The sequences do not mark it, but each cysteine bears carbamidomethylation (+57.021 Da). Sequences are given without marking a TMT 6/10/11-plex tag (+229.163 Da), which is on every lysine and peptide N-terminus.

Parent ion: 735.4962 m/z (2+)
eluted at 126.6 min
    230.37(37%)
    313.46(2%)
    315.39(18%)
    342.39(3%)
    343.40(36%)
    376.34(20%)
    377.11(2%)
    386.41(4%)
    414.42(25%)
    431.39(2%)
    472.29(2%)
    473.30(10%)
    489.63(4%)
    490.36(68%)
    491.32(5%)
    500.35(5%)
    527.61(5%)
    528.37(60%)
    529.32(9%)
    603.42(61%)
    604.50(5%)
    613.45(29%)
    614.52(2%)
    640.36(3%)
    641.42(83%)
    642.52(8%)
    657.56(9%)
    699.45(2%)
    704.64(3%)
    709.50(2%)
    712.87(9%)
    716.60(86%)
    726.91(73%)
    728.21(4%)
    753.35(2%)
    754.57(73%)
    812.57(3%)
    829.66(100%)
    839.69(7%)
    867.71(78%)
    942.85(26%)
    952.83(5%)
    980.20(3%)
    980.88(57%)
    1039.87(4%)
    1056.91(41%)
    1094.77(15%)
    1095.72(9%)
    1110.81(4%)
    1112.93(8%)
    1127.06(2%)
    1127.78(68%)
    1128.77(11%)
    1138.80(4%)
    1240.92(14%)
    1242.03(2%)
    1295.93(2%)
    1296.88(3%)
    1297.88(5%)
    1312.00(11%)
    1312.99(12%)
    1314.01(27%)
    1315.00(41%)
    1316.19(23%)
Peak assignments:
376.34 → y1 +K
490.36 → y2 +N
603.42 → y3 +I
716.60 → y4 +L
829.66 → y5 +I
942.85 → y6 +I
1056.91 → y7 +N
1127.78 → y8 +A
343.40 → b1 +I
414.42 → b2 +A
528.37 → b3 +N
641.42 → b4 +I
754.57 → b5 +I
867.71 → b6 +L
980.88 → b7 +I
1094.77 → b8 +N
472.29 → y2-H2O
473.30 → y2-NH3
699.45 → y4-NH3
812.57 → y5-NH3
1039.87 → y7-NH3
1110.81 → y8-NH3
315.39 → a1
386.41 → a2
500.35 → a3
613.45 → a4
839.69 → a6
952.83 → a7
726.91 → precursor-H2O(2+)
491.32 → y2+i
529.32 → b3+i
604.50 → y3+i
642.52 → b4+i
1095.72 → b8+i
1128.77 → y8+i
Candidate: IANIILINK
Match confidence: very strong
Could also be: none
Modified residues: only the fixed ones; Molecular formula: C63[13C]8H126N14[15N]2O16; Theoretical neutral mass: 1468.9747 Da; Cleavages seen: 8 of 8; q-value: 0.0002; Observed mass: 1468.978 Da; Stretches of unproven order: none

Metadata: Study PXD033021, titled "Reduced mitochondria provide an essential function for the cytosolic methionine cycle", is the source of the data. Organism: Paratrimastix pyriformis. Experimental condition: material: cells; tmt channels: differential centrifugation subcellular fractions (LOPIT). Protein digestion was performed with trypsin. Measured on Orbitrap Fusion (CID). Fragment m/z values are accurate only to about 0.5.